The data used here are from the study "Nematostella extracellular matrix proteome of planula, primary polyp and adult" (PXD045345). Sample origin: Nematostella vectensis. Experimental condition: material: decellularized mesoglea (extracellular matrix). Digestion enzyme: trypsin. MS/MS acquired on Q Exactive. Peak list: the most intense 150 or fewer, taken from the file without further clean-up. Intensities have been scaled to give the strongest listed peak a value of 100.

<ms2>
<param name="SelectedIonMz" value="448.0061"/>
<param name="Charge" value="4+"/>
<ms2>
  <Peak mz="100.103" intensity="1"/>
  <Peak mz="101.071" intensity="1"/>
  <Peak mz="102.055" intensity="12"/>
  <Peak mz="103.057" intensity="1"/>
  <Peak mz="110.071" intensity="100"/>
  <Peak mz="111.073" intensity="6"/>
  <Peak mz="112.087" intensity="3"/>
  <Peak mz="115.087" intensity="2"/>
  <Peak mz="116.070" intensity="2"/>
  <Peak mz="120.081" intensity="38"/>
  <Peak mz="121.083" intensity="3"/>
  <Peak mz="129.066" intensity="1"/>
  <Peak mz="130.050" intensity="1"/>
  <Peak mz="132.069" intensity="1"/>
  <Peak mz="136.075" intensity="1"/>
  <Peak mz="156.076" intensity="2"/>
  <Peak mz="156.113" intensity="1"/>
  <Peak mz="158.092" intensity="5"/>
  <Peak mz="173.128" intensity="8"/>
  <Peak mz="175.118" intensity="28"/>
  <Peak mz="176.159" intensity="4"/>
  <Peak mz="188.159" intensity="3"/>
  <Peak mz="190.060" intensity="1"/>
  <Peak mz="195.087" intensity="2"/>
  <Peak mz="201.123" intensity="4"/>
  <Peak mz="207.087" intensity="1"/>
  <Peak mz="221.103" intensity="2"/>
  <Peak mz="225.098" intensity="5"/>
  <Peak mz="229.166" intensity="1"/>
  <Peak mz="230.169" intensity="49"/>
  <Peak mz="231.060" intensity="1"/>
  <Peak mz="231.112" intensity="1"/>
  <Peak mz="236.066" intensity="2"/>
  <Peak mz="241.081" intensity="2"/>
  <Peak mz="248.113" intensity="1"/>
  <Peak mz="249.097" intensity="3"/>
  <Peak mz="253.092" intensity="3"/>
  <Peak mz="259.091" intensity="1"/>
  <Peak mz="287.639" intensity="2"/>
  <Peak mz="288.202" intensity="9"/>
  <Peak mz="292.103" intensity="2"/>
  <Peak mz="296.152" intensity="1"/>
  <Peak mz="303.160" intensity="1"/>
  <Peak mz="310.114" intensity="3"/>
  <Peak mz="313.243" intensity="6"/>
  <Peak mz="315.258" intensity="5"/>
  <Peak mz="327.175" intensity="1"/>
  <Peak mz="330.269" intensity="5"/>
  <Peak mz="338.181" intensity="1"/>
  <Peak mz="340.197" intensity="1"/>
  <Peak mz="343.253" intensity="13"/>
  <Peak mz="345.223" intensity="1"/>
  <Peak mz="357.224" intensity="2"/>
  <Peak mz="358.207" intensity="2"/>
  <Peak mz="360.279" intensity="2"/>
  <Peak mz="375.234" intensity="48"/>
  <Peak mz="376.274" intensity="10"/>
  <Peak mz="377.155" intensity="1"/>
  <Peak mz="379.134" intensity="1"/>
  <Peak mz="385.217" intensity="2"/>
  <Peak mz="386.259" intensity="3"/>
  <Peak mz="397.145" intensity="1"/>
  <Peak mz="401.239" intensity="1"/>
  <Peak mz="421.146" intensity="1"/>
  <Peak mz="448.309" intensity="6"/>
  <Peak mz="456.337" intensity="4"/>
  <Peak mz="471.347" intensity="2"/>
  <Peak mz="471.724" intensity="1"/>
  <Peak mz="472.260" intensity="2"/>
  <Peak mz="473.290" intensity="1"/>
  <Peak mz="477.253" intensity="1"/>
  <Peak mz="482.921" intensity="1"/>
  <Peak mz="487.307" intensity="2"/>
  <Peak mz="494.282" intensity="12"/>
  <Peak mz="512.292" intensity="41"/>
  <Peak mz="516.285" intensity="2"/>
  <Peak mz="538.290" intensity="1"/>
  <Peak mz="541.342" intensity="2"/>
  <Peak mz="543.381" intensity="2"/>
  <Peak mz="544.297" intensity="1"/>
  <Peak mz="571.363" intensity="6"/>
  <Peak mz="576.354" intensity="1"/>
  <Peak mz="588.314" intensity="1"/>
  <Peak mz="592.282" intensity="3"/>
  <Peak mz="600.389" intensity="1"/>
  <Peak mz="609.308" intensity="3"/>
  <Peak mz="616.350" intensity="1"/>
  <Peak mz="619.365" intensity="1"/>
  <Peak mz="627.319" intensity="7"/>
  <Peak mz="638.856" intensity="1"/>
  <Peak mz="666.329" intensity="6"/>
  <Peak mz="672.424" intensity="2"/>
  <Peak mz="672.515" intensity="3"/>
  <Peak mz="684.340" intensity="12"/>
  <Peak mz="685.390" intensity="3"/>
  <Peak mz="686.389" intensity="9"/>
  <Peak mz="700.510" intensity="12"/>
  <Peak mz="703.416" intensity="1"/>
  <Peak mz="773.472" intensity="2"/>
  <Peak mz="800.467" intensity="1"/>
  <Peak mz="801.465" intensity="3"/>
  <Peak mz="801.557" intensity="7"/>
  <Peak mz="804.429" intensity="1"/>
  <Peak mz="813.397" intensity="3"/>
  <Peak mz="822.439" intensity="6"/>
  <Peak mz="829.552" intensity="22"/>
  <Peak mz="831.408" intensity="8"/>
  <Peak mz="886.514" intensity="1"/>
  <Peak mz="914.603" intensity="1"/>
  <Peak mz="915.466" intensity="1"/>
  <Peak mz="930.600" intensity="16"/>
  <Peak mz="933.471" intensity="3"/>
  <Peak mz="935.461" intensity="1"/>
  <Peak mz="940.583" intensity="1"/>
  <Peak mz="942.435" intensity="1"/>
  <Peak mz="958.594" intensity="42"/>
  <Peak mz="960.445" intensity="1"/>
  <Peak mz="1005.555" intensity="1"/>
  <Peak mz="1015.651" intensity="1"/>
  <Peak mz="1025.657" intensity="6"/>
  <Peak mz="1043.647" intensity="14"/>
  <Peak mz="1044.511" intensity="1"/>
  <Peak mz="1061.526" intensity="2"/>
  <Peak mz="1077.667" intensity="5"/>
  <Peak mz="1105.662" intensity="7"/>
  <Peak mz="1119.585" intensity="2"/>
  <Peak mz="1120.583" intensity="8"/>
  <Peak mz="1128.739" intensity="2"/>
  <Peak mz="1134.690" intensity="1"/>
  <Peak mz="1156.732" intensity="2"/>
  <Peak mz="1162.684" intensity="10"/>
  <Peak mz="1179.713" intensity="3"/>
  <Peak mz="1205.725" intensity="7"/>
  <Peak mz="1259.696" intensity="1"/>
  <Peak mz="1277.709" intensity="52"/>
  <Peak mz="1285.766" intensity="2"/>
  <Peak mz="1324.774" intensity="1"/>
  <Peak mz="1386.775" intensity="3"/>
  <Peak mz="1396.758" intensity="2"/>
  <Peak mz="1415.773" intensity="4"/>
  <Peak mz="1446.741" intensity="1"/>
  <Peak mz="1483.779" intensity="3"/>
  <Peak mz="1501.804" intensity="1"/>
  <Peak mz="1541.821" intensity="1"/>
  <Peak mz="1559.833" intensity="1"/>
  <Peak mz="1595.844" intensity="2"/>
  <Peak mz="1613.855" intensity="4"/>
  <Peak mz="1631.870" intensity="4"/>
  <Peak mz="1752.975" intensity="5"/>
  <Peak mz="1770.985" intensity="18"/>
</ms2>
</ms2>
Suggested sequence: [+229.1629]-LK[+229.1629]EEFGDHSIR
Match probability: 0.99
Elemental formula: C74[13C]8H131N19[15N]2O23 | Theoretical neutral mass: 1787.9936 Da | Precursor error: +1.0 ppm | Share of listed intensity explained: 72% | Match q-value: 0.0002 | Observed mass: 1787.995 Da | Order not shown by the fragments: none
Assigned peaks:
  110.071 imm. H
  1277.709 b7
  230.169 intact tag
  375.234 y3
  958.594 b4
  512.292 y4
  120.081 imm. F
  175.118 y1
  829.552 b3
  930.600 a4
  343.253 b1
  494.282 y4-H2O
  684.340 y6
  102.055 imm. E
  700.510 b2
  1162.684 b6
  288.202 y2
  831.408 y7
  173.128 internal-SI-CO
  801.557 a3
  627.319 y5
  1105.662 b5
  111.073 imm. H+i
  666.329 y6-H2O
  158.092 y1-NH3
  315.258 a1
  1077.667 a5
  225.098 internal-HS
  201.123 internal-SI
  121.083 imm. F+i
  310.114 internal-GDH
  609.308 y5-H2O
  813.397 y7-H2O
  1483.779 b9-H2O
  112.087 imm. R-NH3
  672.515 a2
  253.092 internal-DH
  1396.758 b8-H2O
  487.307 internal-K[+229.1629]E
  357.224 y3-H2O
  472.260 b8³⁺
  358.207 y3-NH3
  241.081 internal-EE-H2O
  616.350 internal-K[+229.1629]EE
  1259.696 b7-H2O
  471.724 y8-H2O²⁺
  960.445 y8
  1501.804 b9
  338.181 internal-HSI
  1134.690 a6
  103.057 imm. E+i
  259.091 internal-EE
  942.435 y8-H2O
  1446.741 y10
  207.087 internal-HS-H2O
  940.583 b4-H2O
  482.921 y10³⁺
  397.145 internal-GDHS